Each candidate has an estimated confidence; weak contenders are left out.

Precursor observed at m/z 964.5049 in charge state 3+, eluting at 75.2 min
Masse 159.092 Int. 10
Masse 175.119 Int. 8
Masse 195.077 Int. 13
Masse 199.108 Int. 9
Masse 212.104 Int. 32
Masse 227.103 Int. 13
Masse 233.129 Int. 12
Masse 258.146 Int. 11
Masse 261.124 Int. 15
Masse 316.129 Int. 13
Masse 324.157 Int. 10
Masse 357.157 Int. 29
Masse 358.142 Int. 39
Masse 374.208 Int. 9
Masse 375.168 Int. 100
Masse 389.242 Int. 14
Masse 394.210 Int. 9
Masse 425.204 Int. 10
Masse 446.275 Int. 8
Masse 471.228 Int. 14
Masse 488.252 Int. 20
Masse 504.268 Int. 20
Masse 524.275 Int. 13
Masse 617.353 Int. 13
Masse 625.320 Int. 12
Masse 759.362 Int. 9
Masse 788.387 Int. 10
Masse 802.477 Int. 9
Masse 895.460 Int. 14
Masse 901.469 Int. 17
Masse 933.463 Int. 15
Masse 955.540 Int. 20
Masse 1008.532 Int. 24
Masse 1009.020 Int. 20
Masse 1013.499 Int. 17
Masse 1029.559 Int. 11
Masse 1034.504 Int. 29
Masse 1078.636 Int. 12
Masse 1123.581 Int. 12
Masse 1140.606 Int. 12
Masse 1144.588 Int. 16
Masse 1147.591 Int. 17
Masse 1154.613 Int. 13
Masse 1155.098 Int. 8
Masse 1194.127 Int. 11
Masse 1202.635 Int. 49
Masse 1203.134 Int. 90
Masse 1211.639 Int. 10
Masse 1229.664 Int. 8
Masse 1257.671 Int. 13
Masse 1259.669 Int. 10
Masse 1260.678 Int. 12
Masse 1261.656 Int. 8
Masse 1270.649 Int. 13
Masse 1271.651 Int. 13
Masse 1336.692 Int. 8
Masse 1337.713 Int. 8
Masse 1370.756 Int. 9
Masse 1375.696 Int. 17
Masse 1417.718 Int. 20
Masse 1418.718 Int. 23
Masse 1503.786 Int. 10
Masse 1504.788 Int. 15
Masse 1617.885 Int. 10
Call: NPYLPPETVTYLKDILTSNDIDIEK
Estimated probability: 99%
PTMs: none | Theoretical neutral mass: 2890.4852 Da | Intensity explained: 61% | Source protein: Apolipoprotein D (APOD, A0A6J2C8D7) | Location: 151-175 | Taxon: Zalophus californianus
Fragment assignments:
375.168  b3
1203.134  y21^2 iso1
1202.635  y21^2
358.142  b3-NH3
212.104  b2
357.157  b3-H2O
1034.504  y9
504.268  y4
488.252  b4
1147.591  y10
1375.696  y12
1504.788  y13 iso1
933.463  y8
261.124  internal PY
471.228  b4-NH3
389.242  y3
227.103  internal PE
524.275  internal PPETV
617.353  y5
195.077  b2-NH3
233.129  internal PY-CO
1260.678  y11
625.320  internal PPETVT
258.146  y2-H2O
1194.127  y21-NH3^2
425.204  internal PPET
1503.786  y13
324.157  internal PPE
374.208  internal PYL
199.108  internal PE-CO

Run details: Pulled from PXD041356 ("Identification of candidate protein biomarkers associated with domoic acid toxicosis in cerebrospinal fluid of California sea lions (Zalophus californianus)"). Sample species: Zalophus californianus. Experimental condition: material: cerebrospinal fluid; setting: stranded animals in rehabilitation, collected post-mortem. Digest: trypsin. Instrument: Orbitrap Fusion Lumos.